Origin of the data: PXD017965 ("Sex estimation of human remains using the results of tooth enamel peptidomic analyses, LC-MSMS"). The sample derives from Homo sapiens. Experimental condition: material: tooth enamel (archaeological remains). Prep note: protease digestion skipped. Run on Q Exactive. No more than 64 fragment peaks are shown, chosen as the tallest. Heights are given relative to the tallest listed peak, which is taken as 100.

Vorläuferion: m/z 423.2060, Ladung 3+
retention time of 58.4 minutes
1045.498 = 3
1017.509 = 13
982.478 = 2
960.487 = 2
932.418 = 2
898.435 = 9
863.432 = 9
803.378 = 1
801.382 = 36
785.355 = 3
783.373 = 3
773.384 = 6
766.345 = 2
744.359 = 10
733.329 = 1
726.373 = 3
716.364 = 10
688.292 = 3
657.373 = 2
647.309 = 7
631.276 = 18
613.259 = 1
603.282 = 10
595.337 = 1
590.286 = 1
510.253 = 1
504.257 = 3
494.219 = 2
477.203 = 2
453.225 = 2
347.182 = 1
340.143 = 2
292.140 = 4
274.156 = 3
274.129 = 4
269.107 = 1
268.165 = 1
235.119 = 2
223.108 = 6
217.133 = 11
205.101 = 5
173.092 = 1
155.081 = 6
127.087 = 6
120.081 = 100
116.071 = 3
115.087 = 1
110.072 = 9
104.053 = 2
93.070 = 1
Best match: GPHMAHLGPFFG
Confidence in the match: confident, 99%
PTMs: none
Chemical formula: C60H82N16O13S
Error: -0.5 ppm
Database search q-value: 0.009
Protein: Enamelin (ENAM, Q9NRM1)
Protein positions: 68-79
Taxon: Homo sapiens
Order not fixed by the main ion series: G1-P2, M4-A5, F11-G12
Fragment assignments: 104.053 [Imm-M], 110.072 [Imm-H], 120.081 [Imm-F], 127.087 [a2], 155.081 [b2], 223.108 [y2], 235.119 [internal-PH], 268.165 [internal-LGP], 269.107 [internal-HM], 274.129 [b3-H2O], 292.140 [b3], 340.143 [internal-HMA], 453.225 [internal-MAHL], 477.203 [internal-HMAH], 494.219 [b5], 603.282 [a6], 631.276 [b6], 716.364 [a7], 744.359 [b7], 773.384 [a8], 783.373 [b8-H2O], 801.382 [b8], 898.435 [b9], 1017.509 [a10], 1045.498 [b10]